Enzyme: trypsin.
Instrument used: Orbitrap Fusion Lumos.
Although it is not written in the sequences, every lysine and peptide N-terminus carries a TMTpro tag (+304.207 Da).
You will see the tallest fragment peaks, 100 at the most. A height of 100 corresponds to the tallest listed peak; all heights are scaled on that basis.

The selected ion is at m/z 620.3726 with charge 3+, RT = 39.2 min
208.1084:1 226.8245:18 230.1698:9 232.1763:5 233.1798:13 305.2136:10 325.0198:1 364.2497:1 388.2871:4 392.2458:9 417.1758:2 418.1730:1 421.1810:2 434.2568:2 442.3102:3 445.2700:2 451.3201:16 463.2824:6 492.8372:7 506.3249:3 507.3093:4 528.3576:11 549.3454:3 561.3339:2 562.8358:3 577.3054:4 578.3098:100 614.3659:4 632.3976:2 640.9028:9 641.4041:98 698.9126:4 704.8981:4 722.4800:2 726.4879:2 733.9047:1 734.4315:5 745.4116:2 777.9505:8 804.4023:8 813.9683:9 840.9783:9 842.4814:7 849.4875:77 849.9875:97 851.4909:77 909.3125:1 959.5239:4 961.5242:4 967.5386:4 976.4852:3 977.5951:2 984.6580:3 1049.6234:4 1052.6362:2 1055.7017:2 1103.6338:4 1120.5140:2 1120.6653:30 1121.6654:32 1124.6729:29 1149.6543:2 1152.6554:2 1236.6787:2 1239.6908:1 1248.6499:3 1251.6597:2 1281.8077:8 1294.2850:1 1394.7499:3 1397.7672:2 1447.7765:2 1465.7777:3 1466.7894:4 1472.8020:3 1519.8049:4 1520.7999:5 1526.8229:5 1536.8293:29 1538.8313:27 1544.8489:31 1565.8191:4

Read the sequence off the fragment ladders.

The precursor is at m/z 620.3726, its charge is 3+, and its neutral mass is 1858.096 Da.

Take water plus a proton (19.018) as the start and read the y series from the C-terminus:
y1 451.3201: +432.3023 = K(+304.21)
y3 984.6580: +533.3379 = maybe K(+304.21) + T; order not shown
y4 1055.7017: +71.0437 = A
y6 1281.8077: +226.1060 = maybe E + P; order not shown
Gap from the last y ion to MH+: 577.30 = residues left unassigned

b series, read from the N-terminus, beginning at a proton (1.007):
b1 392.2458: +391.2385 = S with the terminal +304.21
b2 463.2824: +71.0366 = A
b3 578.3098: +115.0274 = D
b5 804.4023: +226.0925 = maybe E + P; order not shown
b7 976.4852: +172.0829 = maybe A + T; order not shown
From the end of the b ladder to the whole peptide (MH+, less water): 864.61 = a gap consistent with K(+304.21) + K(+304.21)

Joining the ladders at b 976.4852 and y 984.6580: 101.03 = T
Joining the ladders at b 976.4852 and y 451.3201: 432.31 = K(+304.21)

So far the sequence reads SAD[gap 226.0925]ATKK, with masses in place of the unread parts.

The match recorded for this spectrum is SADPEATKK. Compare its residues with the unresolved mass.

PE accounts for the 226.0925 gap (calc. 226.095).
Total: 1858.098 Da calculated, 1858.096 Da from the precursor.

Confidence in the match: 0.99
Peak identities: y1 = 451.32; y2 2+ = 442.31; y3 = 984.66; y3 2+ = 492.84; y4 = 1055.70; y4 2+ = 528.36; y6 = 1281.81; y6 2+ = 641.40; y7 2+ = 698.91; y8 2+ = 734.43; b1 = 392.25; b2 = 463.28; b3 = 578.31; b5 = 804.40; b7 = 976.49; b8 2+ = 704.90; y6-H2O 2+ = 632.40; b2-H2O = 445.27; a1 = 364.25; precursor-H2O 3+ = 614.37; tag ion = 305.21